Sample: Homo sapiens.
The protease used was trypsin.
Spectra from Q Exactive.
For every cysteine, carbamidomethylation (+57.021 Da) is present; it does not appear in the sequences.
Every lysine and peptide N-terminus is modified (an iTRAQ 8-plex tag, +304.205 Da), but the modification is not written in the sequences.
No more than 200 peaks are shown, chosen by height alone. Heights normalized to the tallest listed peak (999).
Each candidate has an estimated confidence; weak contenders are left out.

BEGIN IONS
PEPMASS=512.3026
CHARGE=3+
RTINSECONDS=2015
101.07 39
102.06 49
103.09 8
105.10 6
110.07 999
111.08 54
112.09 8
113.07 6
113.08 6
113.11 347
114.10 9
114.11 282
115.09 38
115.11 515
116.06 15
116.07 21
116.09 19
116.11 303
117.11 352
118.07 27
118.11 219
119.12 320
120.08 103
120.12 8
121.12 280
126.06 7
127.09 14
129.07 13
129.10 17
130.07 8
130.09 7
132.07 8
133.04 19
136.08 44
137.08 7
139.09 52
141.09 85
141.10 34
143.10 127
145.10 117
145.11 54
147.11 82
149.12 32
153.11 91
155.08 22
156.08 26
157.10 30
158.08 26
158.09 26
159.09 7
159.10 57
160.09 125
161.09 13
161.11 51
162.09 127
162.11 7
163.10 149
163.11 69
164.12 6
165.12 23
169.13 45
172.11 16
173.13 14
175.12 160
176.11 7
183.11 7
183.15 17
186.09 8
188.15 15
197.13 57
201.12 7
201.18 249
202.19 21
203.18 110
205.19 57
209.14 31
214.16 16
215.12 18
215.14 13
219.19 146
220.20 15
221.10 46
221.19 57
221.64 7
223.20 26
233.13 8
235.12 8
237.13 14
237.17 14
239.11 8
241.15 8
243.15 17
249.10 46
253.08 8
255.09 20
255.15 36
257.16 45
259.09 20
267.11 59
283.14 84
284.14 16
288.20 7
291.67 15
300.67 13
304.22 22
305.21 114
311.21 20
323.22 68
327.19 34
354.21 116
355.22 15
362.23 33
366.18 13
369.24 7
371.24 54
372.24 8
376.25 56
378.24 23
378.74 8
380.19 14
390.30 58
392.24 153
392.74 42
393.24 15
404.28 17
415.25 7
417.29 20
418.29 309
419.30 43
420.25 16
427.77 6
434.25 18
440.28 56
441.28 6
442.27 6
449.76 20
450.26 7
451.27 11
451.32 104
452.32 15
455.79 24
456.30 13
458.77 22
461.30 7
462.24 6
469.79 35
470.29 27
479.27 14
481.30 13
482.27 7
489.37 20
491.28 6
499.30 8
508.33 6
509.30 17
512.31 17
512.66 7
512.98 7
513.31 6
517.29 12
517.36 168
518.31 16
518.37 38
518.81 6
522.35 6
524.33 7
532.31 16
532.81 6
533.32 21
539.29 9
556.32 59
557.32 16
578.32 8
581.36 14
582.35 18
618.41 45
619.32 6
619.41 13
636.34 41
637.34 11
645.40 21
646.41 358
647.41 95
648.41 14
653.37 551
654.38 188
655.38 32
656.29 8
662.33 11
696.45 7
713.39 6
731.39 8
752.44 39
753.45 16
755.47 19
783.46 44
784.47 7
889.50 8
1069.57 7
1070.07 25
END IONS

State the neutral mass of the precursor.
It is 1533.886 Da, since (m/z − 1.00728) × 3 gives that value.

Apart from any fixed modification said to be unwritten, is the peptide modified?
None to report.

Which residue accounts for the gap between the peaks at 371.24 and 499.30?
That is a gap of 128.06, so it matches glutamine (Q) (residue mass 128.06).

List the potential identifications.
LVEHVPGQPVR
Assignment confidence: almost certain, 99%
Other contenders: none close

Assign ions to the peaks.
mz,ion
101.07,immonium Q
102.06,immonium E
110.07,immonium H
111.08,immonium H isotope
112.09,immonium R-17
113.11,reporter
114.10,reporter
114.11,reporter
115.11,reporter
116.11,reporter
117.11,reporter
118.11,reporter
119.12,reporter
120.12,reporter
121.12,reporter
127.09,internal PG-28
155.08,internal PG
158.09,y1-17
159.09,y1-17 isotope
169.13,internal VP-28
175.12,y1
186.09,internal GQ
197.13,internal VP
209.14,internal HV-28
237.13,internal HV
239.11,internal EH-28
249.10,internal EH-18
257.16,y2-17
267.11,internal EH
283.14,internal PGQ
284.14,internal PGQ isotope
327.19,y6^2+
354.21,y3-17
355.22,y3-17 isotope
366.18,internal VEH
371.24,y3
372.24,y3 isotope
380.19,internal PGQP
390.30,a1
392.24,b4^2+
392.74,b4^2+ isotope
393.24,b4^2+ 2nd isotope
418.29,b1
419.30,b1 isotope
481.30,b6-18^2+
482.27,y4-17
489.37,a2
499.30,y4
517.36,b2
539.29,y5-17
556.32,y5
557.32,y5 isotope
618.41,a3
619.41,a3 isotope
636.34,y6-17
646.41,b3
647.41,b3 isotope
648.41,b3 2nd isotope
653.37,y6
654.38,y6 isotope
655.38,y6 2nd isotope
752.44,y7
753.45,y7 isotope
755.47,a4
783.46,b4
784.47,b4 isotope
889.50,y8

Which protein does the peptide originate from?
Laminin subunit alpha-2 (LAMA2, P24043), residues 69 to 79.

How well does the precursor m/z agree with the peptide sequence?
The calculated m/z is 512.3051, so the error is -4.8 ppm.

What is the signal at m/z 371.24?
m/z 371.24, ion y3, the last 3 residues (PVR), charge 1+.

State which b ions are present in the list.
b1, b2, b3 and b4.